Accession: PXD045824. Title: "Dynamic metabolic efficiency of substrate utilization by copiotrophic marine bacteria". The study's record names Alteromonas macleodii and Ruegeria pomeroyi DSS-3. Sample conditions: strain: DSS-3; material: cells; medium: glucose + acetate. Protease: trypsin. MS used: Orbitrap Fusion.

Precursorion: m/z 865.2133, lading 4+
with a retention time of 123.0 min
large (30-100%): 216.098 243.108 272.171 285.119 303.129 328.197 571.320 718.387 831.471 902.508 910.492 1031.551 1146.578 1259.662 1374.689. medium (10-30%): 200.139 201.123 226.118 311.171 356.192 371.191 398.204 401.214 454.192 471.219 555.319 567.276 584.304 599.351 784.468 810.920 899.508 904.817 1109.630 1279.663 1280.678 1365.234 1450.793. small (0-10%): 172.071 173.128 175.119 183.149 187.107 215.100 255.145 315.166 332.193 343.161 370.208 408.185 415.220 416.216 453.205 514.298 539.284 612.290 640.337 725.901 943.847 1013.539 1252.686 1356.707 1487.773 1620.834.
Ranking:
  TNSIVDVPQGDELLGRVVDGLGNPIDGKGPINAK, probability 90%
Mods: none; Precursor mass error: +0.8 ppm; Backbone bonds with an ion: 11 of 33; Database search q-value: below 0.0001; Protein: ATP synthase subunit alpha (atpA, Q5LNN9); Position in protein: 91-124; Measured neutral mass: 3456.824 Da
Ions assigned: 332.193: y3; 599.351: y6; 784.468: y8; 1109.630: y11; 555.319: y11²⁺; 1450.793: y15; 725.901: y15²⁺; 1252.686: y25²⁺; 1365.234: y27²⁺; 910.492: y27³⁺; 216.098: b2; 303.129: b3; 416.216: b4; 1620.834: b32²⁺; 200.139: y2-H2O; 201.123: y2-NH3; 315.166: y3-NH3; 1356.707: y27-NH3²⁺; 285.119: b3-H2O; 398.204: b4-H2O; 612.290: b6-H2O; 343.161: internal DGLG; 371.191: internal VVDG; 415.220: internal SIVD
Probable co-eluting peptide: AGNIDLDEALFGLEPR (2+, m/z 865.44): 175.119: y1; 243.108: b3; 272.171: y2; 356.192: b4; 401.214: y3; 471.219: b5; 514.298: y4; 571.320: y5; 584.304: b6; 718.387: y6; 831.471: y7; 902.508: y8; 1031.551: y9; 1146.578: y10; 1259.662: y11; 1374.689: y12; 1487.773: y13